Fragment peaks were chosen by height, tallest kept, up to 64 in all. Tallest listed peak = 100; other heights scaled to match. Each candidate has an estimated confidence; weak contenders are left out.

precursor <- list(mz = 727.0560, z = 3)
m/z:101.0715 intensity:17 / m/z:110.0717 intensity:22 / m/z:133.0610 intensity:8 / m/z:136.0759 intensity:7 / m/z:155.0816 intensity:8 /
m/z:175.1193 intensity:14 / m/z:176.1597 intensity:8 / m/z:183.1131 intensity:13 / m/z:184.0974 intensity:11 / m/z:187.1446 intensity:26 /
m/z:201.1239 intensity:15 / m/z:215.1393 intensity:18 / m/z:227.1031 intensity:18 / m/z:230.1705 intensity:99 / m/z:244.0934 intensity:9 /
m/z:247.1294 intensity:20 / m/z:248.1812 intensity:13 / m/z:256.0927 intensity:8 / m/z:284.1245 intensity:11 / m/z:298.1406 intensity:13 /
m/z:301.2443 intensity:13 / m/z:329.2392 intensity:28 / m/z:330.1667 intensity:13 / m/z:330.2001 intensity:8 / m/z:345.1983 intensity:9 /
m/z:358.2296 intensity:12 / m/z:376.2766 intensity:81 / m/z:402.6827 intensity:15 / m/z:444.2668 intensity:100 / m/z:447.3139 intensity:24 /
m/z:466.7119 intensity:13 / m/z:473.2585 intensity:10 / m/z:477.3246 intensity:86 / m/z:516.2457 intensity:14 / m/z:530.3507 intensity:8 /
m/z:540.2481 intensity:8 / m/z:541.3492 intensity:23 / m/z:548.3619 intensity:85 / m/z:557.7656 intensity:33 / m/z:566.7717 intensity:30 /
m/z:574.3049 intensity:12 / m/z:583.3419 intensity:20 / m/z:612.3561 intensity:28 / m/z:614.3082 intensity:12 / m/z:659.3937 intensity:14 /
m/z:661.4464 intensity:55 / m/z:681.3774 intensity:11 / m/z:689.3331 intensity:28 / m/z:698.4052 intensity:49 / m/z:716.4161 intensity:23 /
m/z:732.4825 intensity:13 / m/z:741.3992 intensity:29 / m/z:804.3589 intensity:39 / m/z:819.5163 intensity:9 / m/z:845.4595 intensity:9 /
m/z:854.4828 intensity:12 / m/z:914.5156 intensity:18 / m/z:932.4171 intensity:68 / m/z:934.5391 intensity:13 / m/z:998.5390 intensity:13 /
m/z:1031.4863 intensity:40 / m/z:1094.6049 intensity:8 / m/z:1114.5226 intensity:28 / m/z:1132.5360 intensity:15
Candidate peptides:
1. [TMT6plex]-DQTDDQVTIDSALATK[TMT6plex] | 0.99
Modified residues: a TMT 6/10/11-plex tag on the N-terminus and a TMT 6/10/11-plex tag on K16
Matched intensity: 48%
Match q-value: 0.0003
Organism: Oreochromis niloticus
Neutral mass: 2178.146 Da
Order not fixed by the main ion series: none
Assigned peaks:
m/z:101.0715 intensity:17 annotation:immonium Q / m/z:110.0717 intensity:22 annotation:n/a / m/z:133.0610 intensity:8 annotation:n/a / m/z:136.0759 intensity:7 annotation:n/a / m/z:155.0816 intensity:8 annotation:n/a /
m/z:175.1193 intensity:14 annotation:n/a / m/z:176.1597 intensity:8 annotation:n/a / m/z:183.1131 intensity:13 annotation:n/a / m/z:184.0974 intensity:11 annotation:n/a / m/z:187.1446 intensity:26 annotation:n/a /
m/z:201.1239 intensity:15 annotation:n/a / m/z:215.1393 intensity:18 annotation:n/a / m/z:227.1031 intensity:18 annotation:n/a / m/z:230.1705 intensity:99 annotation:tag ion / m/z:244.0934 intensity:9 annotation:n/a /
m/z:247.1294 intensity:20 annotation:n/a / m/z:248.1812 intensity:13 annotation:n/a / m/z:256.0927 intensity:8 annotation:n/a / m/z:284.1245 intensity:11 annotation:n/a / m/z:298.1406 intensity:13 annotation:n/a /
m/z:301.2443 intensity:13 annotation:n/a / m/z:329.2392 intensity:28 annotation:n/a / m/z:330.1667 intensity:13 annotation:internal TID / m/z:330.2001 intensity:8 annotation:n/a / m/z:345.1983 intensity:9 annotation:b1 /
m/z:358.2296 intensity:12 annotation:y5-NH3++ / m/z:376.2766 intensity:81 annotation:y1 / m/z:402.6827 intensity:15 annotation:n/a / m/z:444.2668 intensity:100 annotation:n/a / m/z:447.3139 intensity:24 annotation:n/a /
m/z:466.7119 intensity:13 annotation:n/a / m/z:473.2585 intensity:10 annotation:b2 / m/z:477.3246 intensity:86 annotation:y2 / m/z:516.2457 intensity:14 annotation:n/a / m/z:530.3507 intensity:8 annotation:y3-H2O /
m/z:540.2481 intensity:8 annotation:n/a / m/z:541.3492 intensity:23 annotation:n/a / m/z:548.3619 intensity:85 annotation:y3 / m/z:557.7656 intensity:33 annotation:n/a / m/z:566.7717 intensity:30 annotation:n/a /
m/z:574.3049 intensity:12 annotation:b3 / m/z:583.3419 intensity:20 annotation:n/a / m/z:612.3561 intensity:28 annotation:n/a / m/z:614.3082 intensity:12 annotation:n/a / m/z:659.3937 intensity:14 annotation:n/a /
m/z:661.4464 intensity:55 annotation:y4 / m/z:681.3774 intensity:11 annotation:n/a / m/z:689.3331 intensity:28 annotation:b4 / m/z:698.4052 intensity:49 annotation:n/a / m/z:716.4161 intensity:23 annotation:n/a /
m/z:732.4825 intensity:13 annotation:y5 / m/z:741.3992 intensity:29 annotation:n/a / m/z:804.3589 intensity:39 annotation:b5 / m/z:819.5163 intensity:9 annotation:y6 / m/z:845.4595 intensity:9 annotation:n/a /
m/z:854.4828 intensity:12 annotation:n/a / m/z:914.5156 intensity:18 annotation:n/a / m/z:932.4171 intensity:68 annotation:b6 / m/z:934.5391 intensity:13 annotation:y7 / m/z:998.5390 intensity:13 annotation:n/a /
m/z:1031.4863 intensity:40 annotation:b7 / m/z:1094.6049 intensity:8 annotation:n/a / m/z:1114.5226 intensity:28 annotation:b8-H2O / m/z:1132.5360 intensity:15 annotation:b8

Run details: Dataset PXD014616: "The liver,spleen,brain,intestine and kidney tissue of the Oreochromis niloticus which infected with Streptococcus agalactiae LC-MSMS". Origin (species): Oreochromis niloticus niloticus. Protein digestion was performed with trypsin. MS2 spectra: HCD, acquired on Q Exactive.